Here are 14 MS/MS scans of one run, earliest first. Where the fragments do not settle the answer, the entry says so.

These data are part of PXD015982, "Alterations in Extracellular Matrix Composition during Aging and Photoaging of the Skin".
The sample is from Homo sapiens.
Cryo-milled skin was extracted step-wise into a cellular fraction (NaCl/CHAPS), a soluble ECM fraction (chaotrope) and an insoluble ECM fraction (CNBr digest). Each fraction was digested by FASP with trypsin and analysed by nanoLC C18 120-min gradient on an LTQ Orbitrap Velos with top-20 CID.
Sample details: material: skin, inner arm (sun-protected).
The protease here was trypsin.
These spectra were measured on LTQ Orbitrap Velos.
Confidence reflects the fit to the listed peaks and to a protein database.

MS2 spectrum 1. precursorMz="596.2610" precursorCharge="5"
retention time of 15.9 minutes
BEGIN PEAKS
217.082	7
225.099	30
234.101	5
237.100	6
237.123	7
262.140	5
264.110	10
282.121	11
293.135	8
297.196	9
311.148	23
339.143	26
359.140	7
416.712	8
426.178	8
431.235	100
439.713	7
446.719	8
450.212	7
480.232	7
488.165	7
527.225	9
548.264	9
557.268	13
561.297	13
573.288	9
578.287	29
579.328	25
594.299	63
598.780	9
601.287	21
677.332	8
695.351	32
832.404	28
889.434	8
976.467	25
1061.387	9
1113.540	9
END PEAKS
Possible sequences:
1) GSGHSESSDSEVHSGVSHTHSGHTYGQAR - 0.90
Calculated mass: 2976.2731 Da
Share of listed intensity explained: 70%
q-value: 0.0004
Ion assignments: internal-SE (217.08), internal-HS (225.10), internal-SGH-H2O (264.11), internal-SGH (282.12), a4+ (311.15), b4+ (339.14), y7++ (416.71), b5+ (426.18), y4+ (431.24), y13+++ (480.23), y10-H2O++ (548.26), y10++ (557.27), y5+ (594.30), y11-H2O++ (598.78), y6-H2O+ (677.33), y6+ (695.35), y7+ (832.40), y8+ (889.43), y9+ (976.47), y10+ (1113.54)

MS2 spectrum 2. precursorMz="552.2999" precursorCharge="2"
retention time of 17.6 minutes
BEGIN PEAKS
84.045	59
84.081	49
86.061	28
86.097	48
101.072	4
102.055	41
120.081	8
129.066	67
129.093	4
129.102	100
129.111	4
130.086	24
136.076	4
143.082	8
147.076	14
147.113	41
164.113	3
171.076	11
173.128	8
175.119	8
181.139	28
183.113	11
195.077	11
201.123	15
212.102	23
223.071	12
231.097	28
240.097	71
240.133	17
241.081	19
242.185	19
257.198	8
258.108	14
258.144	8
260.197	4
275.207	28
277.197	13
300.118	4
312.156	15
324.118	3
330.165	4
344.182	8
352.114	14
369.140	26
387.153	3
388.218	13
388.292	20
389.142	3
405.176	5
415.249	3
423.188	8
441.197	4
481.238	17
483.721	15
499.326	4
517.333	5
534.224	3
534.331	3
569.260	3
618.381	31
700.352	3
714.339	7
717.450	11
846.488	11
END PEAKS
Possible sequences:
1) EQEVTELKK - 0.99
Calculated mass: 1102.5870 Da
Share of listed intensity explained: 58%
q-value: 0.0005
Ion assignments: E-H2O immonium (84.05), K-NH3 immonium (84.08), L/I immonium (86.10), Q immonium (101.07), a1+ (102.06), y1-H2O+ (129.10), y1-NH3+ (130.09), y1+ (147.11), b2-H2O+ (240.10), b2-NH3+ (241.08), y2-H2O+ (257.20), b2+ (258.11), y2+ (275.21), internal-EVT-H2O (312.16), internal-EVT (330.17), internal-TEL (344.18), b3-H2O+ (369.14), b3+ (387.15), y3+ (388.29), y4-H2O+ (499.33), y4+ (517.33), b5-H2O+ (569.26), y5+ (618.38), y6+ (717.45), y7+ (846.49)

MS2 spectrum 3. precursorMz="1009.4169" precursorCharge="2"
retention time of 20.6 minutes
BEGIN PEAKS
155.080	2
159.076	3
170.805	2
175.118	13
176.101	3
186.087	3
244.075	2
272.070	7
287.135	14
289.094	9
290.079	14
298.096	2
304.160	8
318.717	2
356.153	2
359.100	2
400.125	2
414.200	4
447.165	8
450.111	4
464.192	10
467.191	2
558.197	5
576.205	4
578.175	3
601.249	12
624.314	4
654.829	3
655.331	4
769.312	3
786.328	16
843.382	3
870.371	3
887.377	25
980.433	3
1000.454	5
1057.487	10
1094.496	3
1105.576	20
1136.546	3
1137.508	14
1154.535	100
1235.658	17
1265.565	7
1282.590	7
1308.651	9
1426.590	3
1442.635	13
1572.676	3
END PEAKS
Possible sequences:
1) TGQC[Carbamidomethyl]EC[Carbamidomethyl]QPGITGQHC[Carbamidomethyl]ER - 0.99
Calculated mass: 2016.8200 Da
Share of listed intensity explained: 75%
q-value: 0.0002
Ion assignments: internal-PG (155.08), b2+ (159.08), y1+ (175.12), internal-GQ (186.09), internal-C[Carbamidomethyl]E-H2O (272.07), b3+ (287.14), internal-QC[Carbamidomethyl] (289.09), internal-C[Carbamidomethyl]E (290.08), internal-HC[Carbamidomethyl] (298.10), y2+ (304.16), b4+ (447.17), internal-C[Carbamidomethyl]EC[Carbamidomethyl] (450.11), y3+ (464.19), b5-H2O+ (558.20), b5+ (576.21), y4+ (601.25), y6-NH3+ (769.31), y6+ (786.33), y7+ (887.38), y8+ (1000.45), y9+ (1057.49), y10-NH3+ (1137.51), y10+ (1154.54), y11-NH3+ (1265.57), y11+ (1282.59), y12+ (1442.64)

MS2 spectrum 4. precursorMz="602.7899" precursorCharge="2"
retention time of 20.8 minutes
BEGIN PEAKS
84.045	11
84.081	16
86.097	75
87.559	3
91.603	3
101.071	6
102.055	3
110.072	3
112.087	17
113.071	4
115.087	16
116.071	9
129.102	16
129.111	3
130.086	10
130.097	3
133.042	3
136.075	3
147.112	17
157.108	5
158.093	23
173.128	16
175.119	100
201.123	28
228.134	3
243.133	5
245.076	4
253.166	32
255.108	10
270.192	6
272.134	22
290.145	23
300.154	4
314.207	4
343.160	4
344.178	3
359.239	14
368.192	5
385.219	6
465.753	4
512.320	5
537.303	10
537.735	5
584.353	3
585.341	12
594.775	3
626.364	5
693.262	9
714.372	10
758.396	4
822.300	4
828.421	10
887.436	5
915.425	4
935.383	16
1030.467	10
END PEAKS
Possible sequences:
1) LRLENC[Carbamidomethyl]EDR - 0.99
Calculated mass: 1203.5666 Da
Share of listed intensity explained: 60%
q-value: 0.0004
Ion assignments: E-H2O immonium (84.05), L/I immonium (86.10), E immonium (102.06), R-NH3 immonium (112.09), C(cam) immonium (133.04), y1-H2O+ (157.11), y1-NH3+ (158.09), y1+ (175.12), internal-LE (243.13), internal-ED (245.08), b2-NH3+ (253.17), b2+ (270.19), y2-H2O+ (272.13), y2+ (290.15), b4+ (512.32), y8-NH3++ (537.74), b5+ (626.36), y5+ (693.26), y6+ (822.30), a7+ (887.44), b7+ (915.43), y7+ (935.38), b8+ (1030.47)

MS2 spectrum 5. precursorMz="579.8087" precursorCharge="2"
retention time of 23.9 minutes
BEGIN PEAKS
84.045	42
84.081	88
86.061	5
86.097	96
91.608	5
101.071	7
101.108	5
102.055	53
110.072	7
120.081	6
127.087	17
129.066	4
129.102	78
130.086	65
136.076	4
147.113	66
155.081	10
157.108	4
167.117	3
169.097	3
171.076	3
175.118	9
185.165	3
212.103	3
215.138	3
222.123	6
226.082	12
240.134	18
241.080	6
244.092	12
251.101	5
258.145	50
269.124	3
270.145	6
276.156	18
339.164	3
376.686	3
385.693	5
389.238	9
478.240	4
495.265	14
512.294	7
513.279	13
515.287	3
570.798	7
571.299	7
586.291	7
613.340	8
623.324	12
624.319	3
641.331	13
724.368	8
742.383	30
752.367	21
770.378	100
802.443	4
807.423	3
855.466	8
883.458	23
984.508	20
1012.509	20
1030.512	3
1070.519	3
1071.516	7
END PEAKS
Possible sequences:
1) ENLRQEIEK - 0.99
Calculated mass: 1157.6041 Da
Share of listed intensity explained: 85%
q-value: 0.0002
Ion assignments: E-H2O immonium (84.05), K-NH3 immonium (84.08), L/I immonium (86.10), Q immonium (101.07), K immonium (101.11), a1+ (102.06), y1-H2O+ (129.10), y1-NH3+ (130.09), y1+ (147.11), b2-H2O+ (226.08), b2+ (244.09), y2-H2O+ (258.15), y2+ (276.16), b3-H2O+ (339.16), b6-H2O++ (376.69), b6++ (385.69), y3+ (389.24), b4-H2O+ (495.27), internal-NLRQ (512.29), b4+ (513.28), y8++ (515.29), parent-H2O++ (570.80), parent-NH3++ (571.30), a5+ (613.34), b5-H2O+ (623.32), b5-NH3+ (624.32), b5+ (641.33), a6+ (742.38), b6-H2O+ (752.37), b6+ (770.38), y6+ (802.44), a7+ (855.47), b7+ (883.46), a8+ (984.51), b8+ (1012.51)

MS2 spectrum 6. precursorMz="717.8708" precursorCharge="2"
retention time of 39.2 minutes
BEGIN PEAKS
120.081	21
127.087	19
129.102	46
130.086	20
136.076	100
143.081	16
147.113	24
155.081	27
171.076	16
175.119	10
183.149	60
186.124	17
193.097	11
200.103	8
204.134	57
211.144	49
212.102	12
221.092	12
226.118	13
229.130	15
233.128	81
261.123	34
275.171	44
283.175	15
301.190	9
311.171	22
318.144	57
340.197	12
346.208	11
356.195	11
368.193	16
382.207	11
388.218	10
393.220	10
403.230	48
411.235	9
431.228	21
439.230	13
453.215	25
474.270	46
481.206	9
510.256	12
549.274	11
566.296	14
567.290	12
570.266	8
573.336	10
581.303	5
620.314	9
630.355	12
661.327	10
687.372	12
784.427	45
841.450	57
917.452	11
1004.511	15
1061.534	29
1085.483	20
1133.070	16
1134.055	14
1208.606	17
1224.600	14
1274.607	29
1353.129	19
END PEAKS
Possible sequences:
1) LPYGYGPGGVAGAAGK - 0.99
Calculated mass: 1433.7303 Da
Share of listed intensity explained: 74%
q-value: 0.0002
Ion assignments: internal-GP-CO (127.09), y1-H2O+ (129.10), y1-NH3+ (130.09), Y immonium (136.08), internal-AA (143.08), y1+ (147.11), internal-GP (155.08), a2+ (183.15), y2-H2O+ (186.12), internal-YG-CO (193.10), internal-AGA (200.10), y2+ (204.13), b2+ (211.14), internal-GPG (212.10), internal-YG (221.09), internal-PY-CO (233.13), internal-PY (261.12), y3+ (275.17), internal-PGGV (311.17), internal-PYG (318.14), y4+ (346.21), b3-H2O+ (356.20), internal-PGGVA (382.21), y5+ (403.23), b4+ (431.23), internal-PGGVAG (439.23), y6+ (474.27), internal-PYGY (481.21), y7+ (573.34), y8+ (630.36), y15++ (661.33), y9+ (687.37), y10+ (784.43), y11+ (841.45), y12+ (1004.51), y13+ (1061.53), y14+ (1224.60)

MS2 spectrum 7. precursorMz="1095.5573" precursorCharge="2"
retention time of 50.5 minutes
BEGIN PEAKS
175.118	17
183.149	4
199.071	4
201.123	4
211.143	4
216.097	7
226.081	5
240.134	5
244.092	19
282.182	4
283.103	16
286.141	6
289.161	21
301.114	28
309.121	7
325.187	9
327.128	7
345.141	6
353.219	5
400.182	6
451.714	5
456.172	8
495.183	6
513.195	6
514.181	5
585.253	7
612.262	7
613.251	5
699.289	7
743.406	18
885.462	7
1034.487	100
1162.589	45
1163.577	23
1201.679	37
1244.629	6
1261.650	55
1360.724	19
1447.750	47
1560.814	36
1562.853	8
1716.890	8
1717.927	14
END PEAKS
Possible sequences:
1) ETNEGVLSVVKPLNYEENR - 0.95
Calculated mass: 2189.0964 Da
Share of listed intensity explained: 75%
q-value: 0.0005
Ion assignments: y1+ (175.12), internal-PL-CO (183.15), internal-LS (201.12), internal-PL (211.14), internal-TN (216.10), internal-NE-H2O (226.08), internal-NE (244.09), internal-NEG-H2O (283.10), internal-EGV (286.14), y2+ (289.16), internal-NEG (301.11), internal-PLN (325.19), b3-H2O+ (327.13), b3+ (345.14), internal-NEGV (400.18), b4-H2O+ (456.17), b5-H2O+ (513.20), b5-NH3+ (514.18), b6-H2O+ (612.26), b6-NH3+ (613.25), y8+ (1034.49), y9+ (1162.59), y10-NH3+ (1244.63), y10+ (1261.65), y11+ (1360.72), y12+ (1447.75), y13+ (1560.81)

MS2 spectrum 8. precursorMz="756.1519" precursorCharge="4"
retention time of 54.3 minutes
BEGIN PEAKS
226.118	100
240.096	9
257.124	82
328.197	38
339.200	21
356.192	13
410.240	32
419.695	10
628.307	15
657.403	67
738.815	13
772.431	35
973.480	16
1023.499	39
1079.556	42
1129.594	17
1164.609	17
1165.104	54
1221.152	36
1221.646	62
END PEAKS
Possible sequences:
1) AQGVPQIAVLVTHRPSDDEVHDAALNLR - 0.90
Calculated mass: 3020.5792 Da
Share of listed intensity explained: 76%
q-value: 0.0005
Ion assignments: internal-PQ (226.12), b3-NH3+ (240.10), b3+ (257.12), a4+ (328.20), b4+ (356.19), internal-PQIA (410.24), y6+ (657.40), y7+ (772.43), y17++ (973.48), y19++ (1079.56), y21++ (1164.61), y22++ (1221.15), y22++ iso1 (1221.65)

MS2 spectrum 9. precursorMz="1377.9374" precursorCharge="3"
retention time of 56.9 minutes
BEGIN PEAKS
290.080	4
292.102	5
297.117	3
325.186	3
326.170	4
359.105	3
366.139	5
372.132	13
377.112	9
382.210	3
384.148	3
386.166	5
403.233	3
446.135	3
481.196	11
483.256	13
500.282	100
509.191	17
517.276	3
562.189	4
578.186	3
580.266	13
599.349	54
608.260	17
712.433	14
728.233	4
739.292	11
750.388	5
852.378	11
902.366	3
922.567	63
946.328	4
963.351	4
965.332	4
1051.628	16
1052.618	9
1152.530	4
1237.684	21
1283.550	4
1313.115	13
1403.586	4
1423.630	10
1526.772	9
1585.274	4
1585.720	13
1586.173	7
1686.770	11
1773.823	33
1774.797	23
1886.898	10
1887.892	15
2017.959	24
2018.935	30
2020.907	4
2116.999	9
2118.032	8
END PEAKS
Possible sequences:
1) AEGQSC[Carbamidomethyl]ESNPNLGYPC[Carbamidomethyl]NHVMLSC[Carbamidomethyl]C[Carbamidomethyl]EGEEPLIVPEVR - 0.90
Calculated mass: 4130.7901 Da
Share of listed intensity explained: 70%
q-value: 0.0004
Ion assignments: internal-C[Carbamidomethyl]E (290.08), internal-PNL (325.19), internal-VPE (326.17), internal-SC[Carbamidomethyl]E-H2O (359.11), internal-PC[Carbamidomethyl]N (372.13), internal-SC[Carbamidomethyl]E (377.11), internal-PNLG (382.21), b4+ (386.17), y3+ (403.23), y4-NH3+ (483.26), y4+ (500.28), internal-PC[Carbamidomethyl]NH (509.19), y5+ (599.35), internal-PC[Carbamidomethyl]NHV (608.26), y6+ (712.43), y8+ (922.57), b9-NH3+ (946.33), b9+ (963.35), y9+ (1051.63), y11+ (1237.68), y22++ (1313.12), y13+ (1526.77), y14+ (1686.77), y15+ (1773.82), y16+ (1886.90), y16+ iso1 (1887.89), y17+ (2017.96), y18+ (2117.00)

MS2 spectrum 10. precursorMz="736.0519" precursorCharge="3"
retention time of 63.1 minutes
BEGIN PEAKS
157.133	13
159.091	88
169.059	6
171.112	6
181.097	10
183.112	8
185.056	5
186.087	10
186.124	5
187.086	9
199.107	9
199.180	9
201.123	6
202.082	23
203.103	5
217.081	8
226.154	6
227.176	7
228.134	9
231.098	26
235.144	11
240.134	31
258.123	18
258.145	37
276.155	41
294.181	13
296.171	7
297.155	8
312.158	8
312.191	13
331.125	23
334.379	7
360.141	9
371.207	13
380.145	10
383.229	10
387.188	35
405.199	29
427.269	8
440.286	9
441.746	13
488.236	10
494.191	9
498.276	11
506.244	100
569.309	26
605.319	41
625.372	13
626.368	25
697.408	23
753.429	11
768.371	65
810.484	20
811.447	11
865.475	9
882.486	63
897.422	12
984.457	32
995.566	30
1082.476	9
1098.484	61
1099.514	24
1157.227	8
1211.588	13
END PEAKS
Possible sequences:
1) GQKPTLWALLNSEYVTEEK - 0.99
Calculated mass: 2205.1317 Da
Share of listed intensity explained: 80%
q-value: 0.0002
Ion assignments: W immonium (159.09), b2-NH3+ (169.06), internal-PT-CO (171.11), internal-PT-H2O (181.10), internal-VT-H2O (183.11), b2+ (186.09), internal-PT (199.11), internal-LL-CO (199.18), internal-VT (201.12), internal-NS (202.08), y3++ (203.10), internal-SE (217.08), internal-KP (226.15), internal-LL (227.18), internal-LN (228.13), internal-TE (231.10), internal-WA (258.12), y2-H2O+ (258.15), y2+ (276.16), internal-PTL-H2O (294.18), b3-H2O+ (296.17), b3-NH3+ (297.16), internal-PTL (312.19), internal-NSE (331.13), internal-TEE (360.14), internal-LWA (371.21), internal-SEY (380.15), y3-H2O+ (387.19), y3+ (405.20), internal-KPTL (440.29), b8++ (441.75), y4-H2O+ (488.24), internal-NSEY (494.19), y4+ (506.24), internal-PTLWA (569.31), y5+ (605.32), b6+ (625.37), y6+ (768.37), b7+ (811.45), b8+ (882.49), y7+ (897.42), y8+ (984.46), b9+ (995.57), y9+ (1098.48), y10+ (1211.59)

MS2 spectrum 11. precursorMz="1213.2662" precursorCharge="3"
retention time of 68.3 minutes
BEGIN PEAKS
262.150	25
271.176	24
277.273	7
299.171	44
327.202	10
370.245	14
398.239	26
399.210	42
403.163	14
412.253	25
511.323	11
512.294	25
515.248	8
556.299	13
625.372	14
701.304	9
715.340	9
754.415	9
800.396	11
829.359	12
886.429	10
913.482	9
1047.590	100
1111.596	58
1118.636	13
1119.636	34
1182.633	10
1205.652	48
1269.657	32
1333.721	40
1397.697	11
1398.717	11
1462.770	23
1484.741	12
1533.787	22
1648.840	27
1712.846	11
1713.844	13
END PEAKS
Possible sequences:
1) VAAGVLC[Carbamidomethyl]ELAQDKEAADAIDAEGASAPLM[Oxidation]ELLHSR - 0.90
Calculated mass: 3636.7764 Da
Share of listed intensity explained: 71%
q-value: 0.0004
Ion assignments: y2+ (262.15), a4+ (271.18), b4+ (299.17), a5+ (370.25), b5+ (398.24), y3+ (399.21), internal-LC[Carbamidomethyl]E (403.16), b6+ (511.32), y4+ (512.29), y9++ (556.30), y5+ (625.37), y6+ (754.42), b8+ (800.40), b9+ (913.48), y9-CH4SO+ (1047.59), y9+ (1111.60), y10-CH4SO+ (1118.64), y10+ (1182.63), y11+ (1269.66), y13-CH4SO+ (1333.72), y14-CH4SO+ (1462.77), b14+ (1484.74), y16+ (1712.85), y16+ iso1 (1713.84)

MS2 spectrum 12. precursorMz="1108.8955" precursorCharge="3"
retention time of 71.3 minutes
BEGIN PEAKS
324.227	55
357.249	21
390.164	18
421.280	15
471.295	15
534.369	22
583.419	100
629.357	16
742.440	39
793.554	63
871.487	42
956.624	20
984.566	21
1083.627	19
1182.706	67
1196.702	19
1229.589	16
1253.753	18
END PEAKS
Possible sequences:
1) EKYEQFALYGYATTADGYAPEYPLPLIIK - 0.60
Ion assignments: internal-LPL (324.23), internal-PEY (390.16), internal-PLPL (421.28), internal-PLPLI (534.37), y5+ (583.42), y7+ (793.55), y8+ (956.62), y10+ (1182.71), b10+ (1229.59), y11+ (1253.75)

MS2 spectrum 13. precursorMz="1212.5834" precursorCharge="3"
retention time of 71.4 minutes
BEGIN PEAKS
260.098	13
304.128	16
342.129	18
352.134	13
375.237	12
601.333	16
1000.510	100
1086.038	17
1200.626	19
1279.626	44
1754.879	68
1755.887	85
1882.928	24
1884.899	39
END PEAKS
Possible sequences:
1) MGYTDILAVDPDEPVHGAPFYFSLPNTSPEISR - 0.60
Ion assignments: internal-PDE (342.13), b3+ (352.13), y3+ (375.24), y5+ (601.33), y9+ (1000.51), y11+ (1200.63), y15+ (1754.88), y15+ iso1 (1755.89), y17+ (1882.93)

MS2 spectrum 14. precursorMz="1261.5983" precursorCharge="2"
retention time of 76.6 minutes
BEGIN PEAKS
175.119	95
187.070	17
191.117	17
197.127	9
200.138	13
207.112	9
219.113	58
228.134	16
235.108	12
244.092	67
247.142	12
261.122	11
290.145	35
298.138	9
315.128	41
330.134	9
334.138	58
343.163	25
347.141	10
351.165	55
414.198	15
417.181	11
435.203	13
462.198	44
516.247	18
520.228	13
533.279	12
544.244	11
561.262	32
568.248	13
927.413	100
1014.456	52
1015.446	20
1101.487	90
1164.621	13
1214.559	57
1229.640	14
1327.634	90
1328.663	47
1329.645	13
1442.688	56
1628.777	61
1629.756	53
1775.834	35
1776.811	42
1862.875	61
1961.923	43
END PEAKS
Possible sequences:
1) FADQVVSFWDLLSSPYFTEDR - 0.99
Calculated mass: 2521.1802 Da
Share of listed intensity explained: 77%
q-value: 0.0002
Ion assignments: y1+ (175.12), internal-AD (187.07), a2+ (191.12), internal-QV-CO (200.14), internal-SF-CO (207.11), b2+ (219.11), internal-QV (228.13), internal-SF (235.11), internal-DQ (244.09), internal-PY (261.12), y2+ (290.15), internal-ADQ (315.13), b3+ (334.14), internal-DQV (343.16), internal-ADQV (414.20), b4+ (462.20), y4+ (520.23), b5-NH3+ (544.24), b5+ (561.26), y7+ (927.41), y8+ (1014.46), y9+ (1101.49), y10+ (1214.56), y11+ (1327.63), y12+ (1442.69), y13+ (1628.78), y14+ (1775.83), y15+ (1862.88), y16+ (1961.92)